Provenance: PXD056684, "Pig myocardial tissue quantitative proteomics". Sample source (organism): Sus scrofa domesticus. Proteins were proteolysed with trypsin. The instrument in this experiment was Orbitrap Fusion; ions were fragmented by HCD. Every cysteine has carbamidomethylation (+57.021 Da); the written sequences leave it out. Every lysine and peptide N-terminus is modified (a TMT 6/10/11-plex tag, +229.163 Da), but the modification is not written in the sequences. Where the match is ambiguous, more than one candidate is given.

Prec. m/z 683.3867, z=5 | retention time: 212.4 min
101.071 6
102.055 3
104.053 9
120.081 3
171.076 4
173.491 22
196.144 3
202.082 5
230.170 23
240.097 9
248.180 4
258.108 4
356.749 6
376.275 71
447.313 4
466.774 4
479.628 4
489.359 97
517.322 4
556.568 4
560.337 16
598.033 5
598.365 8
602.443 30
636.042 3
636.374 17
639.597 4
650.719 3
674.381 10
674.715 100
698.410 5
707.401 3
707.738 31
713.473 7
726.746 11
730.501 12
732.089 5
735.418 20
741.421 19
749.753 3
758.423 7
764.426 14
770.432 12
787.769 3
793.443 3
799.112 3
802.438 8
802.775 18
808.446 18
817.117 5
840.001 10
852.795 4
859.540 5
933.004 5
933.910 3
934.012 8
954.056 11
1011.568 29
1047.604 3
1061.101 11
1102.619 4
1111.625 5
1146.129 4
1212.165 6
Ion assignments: {"imm Q": 101.071, "imm E": 102.055, "imm M": 104.053, "imm F": 120.081, "int(SN)": 202.082, "intact tag": 230.170, "int(EQ-H2O)": 240.097, "int(EQ)": 258.108, "y1": 376.275, "b4^2": 466.774, "b6^3": 479.628, "y2": 489.359, "b7^3": 517.322, "b8^3": 560.337, "b9^3": 598.033, "b9^3 isotope": 598.365, "y3": 602.443, "b10^3": 636.374, "b11^3": 674.715, "b12^3": 707.738, "y4-NH3": 713.473, "y4": 730.501, "b13^3": 741.421, "b14^3": 770.432, "b15^3": 808.446, "b8^2": 840.001, "y5": 859.540, "b10^2": 954.056, "b11^2": 1011.568, "b12^2": 1061.101, "b13-H2O^2": 1102.619, "b13^2": 1111.625, "b14-H2O^2": 1146.129, "b15^2": 1212.165}
Top candidate: EKSEFKLELDDVTSNMEQIIK
Confidence: very high
Lower-ranked matches: none in contention
Modified residues: only the fixed ones
Calculated monoisotopic mass: 3411.8982 Da
Precursor error: -0.3 ppm
Matched intensity: 75%
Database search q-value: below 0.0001
Neutral mass: 3411.897 Da